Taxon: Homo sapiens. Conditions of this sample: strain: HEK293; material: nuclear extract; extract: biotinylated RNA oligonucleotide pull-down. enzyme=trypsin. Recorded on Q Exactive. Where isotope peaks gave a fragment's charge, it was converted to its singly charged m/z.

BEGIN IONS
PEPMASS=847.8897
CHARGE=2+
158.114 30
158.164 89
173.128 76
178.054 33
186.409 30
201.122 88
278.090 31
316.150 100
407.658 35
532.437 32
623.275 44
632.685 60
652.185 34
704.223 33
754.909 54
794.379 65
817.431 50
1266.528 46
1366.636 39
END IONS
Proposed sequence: SLDIGNQMNVSEEMK, 0.90
Molecular formula: C68H115N19O27S2
Theoretical neutral mass: 1693.7651 Da
Precursor error: -0.2 ppm
Explained intensity: 36%
Cleavages seen: 4 of 14
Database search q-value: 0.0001
Source protein: SCY1-like protein 2 (SCYL2, Q6P3W7)
Species: Homo sapiens
Precursor neutral mass: 1693.765 Da
Peak annotations:
ion	m/z
a2	173.128
b2	201.122
b3	316.150
y5	623.275
y11	1266.528